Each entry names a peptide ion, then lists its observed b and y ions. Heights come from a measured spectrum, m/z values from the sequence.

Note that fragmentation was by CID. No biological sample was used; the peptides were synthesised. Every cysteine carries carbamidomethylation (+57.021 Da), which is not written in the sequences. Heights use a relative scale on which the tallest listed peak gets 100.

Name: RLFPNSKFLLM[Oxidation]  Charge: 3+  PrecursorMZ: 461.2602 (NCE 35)
166.053 22 y1
209.134 1 b3++
257.660 1 b4++
270.192 4 b2
279.137 15 y2
314.682 4 b5++
334.196 1 y5++
358.198 3 b6++
377.712 3 y6++
392.221 2 y3
417.261 37 b3
422.245 3 b7++
483.260 5 y8++
495.780 2 b8++
514.314 1 b4
539.290 6 y4
552.322 21 b9++
556.794 1 y9++
608.864 100 b10++
613.336 1 y10++
628.357 5 b5
667.385 5 y5
715.389 4 b6
754.417 6 y6
843.484 1 b7
868.460 1 y7
965.512 1 y8
1103.636 1 b9
1112.581 1 y9

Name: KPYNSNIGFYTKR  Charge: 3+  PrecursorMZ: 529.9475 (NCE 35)
152.111 1 y2++
175.119 4 y1
195.113 1 b3++
202.634 1 y3++
226.155 2 b2
252.134 1 b4++
284.166 6 y4++
295.650 1 b5++
303.214 3 y2
352.672 2 b6++
357.700 9 y5++
386.211 14 y6++
389.218 1 b3
404.262 12 y3
409.214 2 b7++
437.725 2 b8++
442.753 6 y7++
499.775 4 y8++
503.261 4 b4
511.259 7 b9++
543.291 2 y9++
567.325 26 y4
590.293 2 b5
592.790 1 b10++
600.312 4 y10++
643.314 1 b11++
681.844 9 y11++
704.336 18 b6
707.362 2 b12++
714.393 15 y5
730.370 100 y12++
771.415 33 y6
817.420 6 b7
874.442 8 b8
884.499 2 y7
998.542 1 y8
1021.510 3 b9
1085.574 1 y9
1184.573 1 b10
1199.617 1 y10
1285.621 1 b11

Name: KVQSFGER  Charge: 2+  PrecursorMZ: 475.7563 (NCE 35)
175.119 20 y1
222.134 1 b4++
228.171 5 b2
298.145 3 y5++
304.162 3 y2
324.179 3 b6++
356.229 5 b3
361.183 4 y3
411.709 12 y7++
443.261 100 b4
590.330 11 b5
595.283 5 y5
647.351 6 b6
723.342 6 y6
776.394 22 b7
822.410 14 y7

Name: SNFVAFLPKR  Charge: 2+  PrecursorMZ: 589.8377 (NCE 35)
175.119 4 y1
202.082 14 b2
303.214 1 y2
349.151 39 b3
366.232 4 y6++
400.267 40 y3
415.766 9 y7++
448.219 12 b4
489.300 41 y8++
513.351 34 y4
519.256 11 b5
546.322 6 y9++
660.419 58 y5
666.325 7 b6
731.456 100 y6
779.409 9 b7
830.525 44 y7
876.461 1 b8
977.593 10 y8
1004.556 2 b9

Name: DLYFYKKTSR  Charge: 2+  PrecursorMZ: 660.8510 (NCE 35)
229.118 9 b2
262.151 5 y2
310.198 2 y5++
363.199 23 y3
391.730 1 y6++
392.182 40 b3
465.264 54 y7++
491.294 64 y4
530.279 4 b8++
539.250 15 b4
546.795 74 y8++
573.795 2 b9++
603.338 78 y9++
619.389 62 y5
702.313 8 b5
782.452 100 y6
830.408 1 b6
929.520 77 y7
958.503 9 b7
1059.551 3 b8
1092.584 21 y8
1146.583 3 b9
1205.668 1 y9

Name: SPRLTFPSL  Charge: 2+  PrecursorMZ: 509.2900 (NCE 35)
185.092 7 b2
219.134 3 y2
278.166 1 b5++
316.187 66 y3
341.193 2 b3
351.700 1 b6++
400.227 24 b7++
417.248 1 y7++
443.743 36 b8++
454.277 2 b4
463.255 18 y4
465.774 1 y8++
555.325 21 b5
564.303 1 y5
677.387 1 y6
702.393 100 b6
799.446 1 b7
833.488 1 y7
886.478 7 b8
930.541 1 y8

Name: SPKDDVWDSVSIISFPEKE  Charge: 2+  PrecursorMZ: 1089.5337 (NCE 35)
313.187 1 b3
405.198 2 y3
428.214 4 b4
502.251 66 y4
525.279 1 y9++
543.241 7 b5
565.262 1 b10++
618.330 1 y11++
642.309 21 b6
649.319 22 y5
665.320 1 b12++
736.351 45 y6
765.378 1 b14++
768.883 2 y13++
828.389 24 b7
838.912 1 b15++
849.435 46 y7
875.930 2 y15++
887.438 3 b16++
933.444 4 y16++
943.416 54 b8
951.960 6 b17++
962.519 14 y8
997.491 100 y17++
1016.007 18 b18++
1030.448 10 b9
1046.018 10 y18++
1049.551 56 y9
1129.516 34 b10
1148.620 11 y10
1216.548 13 b11
1235.652 67 y11
1329.632 35 b12
1350.679 30 y12
1442.716 59 b13
1529.748 18 b14
1536.758 46 y13
1635.826 15 y14
1676.817 62 b15
1750.853 9 y15
1773.869 1 b16
1865.880 14 y16
1902.912 6 b17
1993.975 1 y17

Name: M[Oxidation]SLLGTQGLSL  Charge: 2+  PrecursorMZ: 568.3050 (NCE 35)
219.134 57 y2
235.075 6 b2
332.218 5 y3
348.159 20 b3
389.239 19 y4
461.243 51 b4
517.298 48 y5
518.264 24 b5
618.346 19 y6
619.312 36 b6
675.367 49 y7
747.371 28 b7
788.451 27 y8
804.392 8 b8
901.535 1 y9
917.476 100 b9
988.567 1 y10
1004.508 21 b10

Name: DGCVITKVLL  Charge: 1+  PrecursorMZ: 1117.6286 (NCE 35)
333.086 2 b3
344.254 1 y3
432.155 5 b4
472.349 3 y4
545.239 10 b5
573.397 5 y5
646.286 12 b6
686.481 1 y6
774.381 10 b7
785.549 1 y7
873.450 100 b8
945.580 1 y8
986.534 72 b9
1002.602 12 y9